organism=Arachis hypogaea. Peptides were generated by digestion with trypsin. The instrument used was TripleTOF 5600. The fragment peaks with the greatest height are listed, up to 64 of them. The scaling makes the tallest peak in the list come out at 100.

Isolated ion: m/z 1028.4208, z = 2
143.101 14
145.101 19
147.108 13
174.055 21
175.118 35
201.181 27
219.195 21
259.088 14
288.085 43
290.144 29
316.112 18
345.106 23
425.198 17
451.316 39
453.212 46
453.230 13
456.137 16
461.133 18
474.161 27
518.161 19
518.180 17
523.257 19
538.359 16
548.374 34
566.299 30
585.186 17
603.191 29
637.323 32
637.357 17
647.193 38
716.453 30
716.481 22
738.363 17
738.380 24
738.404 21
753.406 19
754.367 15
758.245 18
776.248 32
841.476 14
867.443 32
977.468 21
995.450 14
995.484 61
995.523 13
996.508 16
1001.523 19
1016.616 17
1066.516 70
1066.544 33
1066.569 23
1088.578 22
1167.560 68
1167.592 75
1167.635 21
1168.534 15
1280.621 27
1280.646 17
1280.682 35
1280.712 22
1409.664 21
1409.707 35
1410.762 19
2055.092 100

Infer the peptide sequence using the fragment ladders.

The precursor has m/z 1028.4208 and charge 2+, which gives a neutral mass of 2054.827 Da.

Stepping through the y ions from the C-terminus, beginning from water plus a proton (19.018):
y1 175.118: +156.100 = R
y2 290.144: +115.026 = D
y3 453.212: +163.068 = Y
y4 566.299: +113.087 = L/I
y5 637.323: +71.024 = A
y6 738.380: +101.057 = T
y8 995.484: +257.104 = a gap that could be A + W, or E + Q
y9 1066.516: +71.032 = A
y10 1167.560: +101.044 = T
y11 1280.646: +113.086 = L/I
y12 1409.707: +129.061 = E
Going from the last y ion to the whole peptide (MH+): 646.13 = a gap, not read here

b ladder, starting at 1.007 for a proton, read from the N-terminus:
b1 174.055: +173.048 = M with the terminal +42.01
b? 461.133: +287.078 = a gap, not read here
b? 518.161: +57.028 = G
b? 647.193: +129.032 = E
b? 776.248: +129.055 = E

Sequence with mass gaps: (+42.01)-M[287.078 Da]GEELTA[257.104 Da]TALYDR. Any L could be I.

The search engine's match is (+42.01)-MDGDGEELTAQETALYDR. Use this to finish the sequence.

Gap 287.078 -> DGD (287.075)
Gap 257.104 -> QE (257.101)
Whole peptide: calculated 2054.874 Da, measured 2054.827.

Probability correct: 99%
Peaks accounted for:
* 1066.516 = y9
* 1167.560 = y10
* 995.484 = y8
* 453.212 = y3
* 288.085 = int. DGD
* 647.193 = b6
* 1409.707 = y12
* 175.118 = y1
* 637.323 = y5
* 776.248 = b7
* 566.299 = y4
* 290.144 = y2
* 738.380 = y6
* 345.106 = int. DGDG
* 174.055 = b1
* 977.468 = y8-H2O
* 518.161 = b5
* 461.133 = b4
* 316.112 = int. GEE
* 1280.646 = y11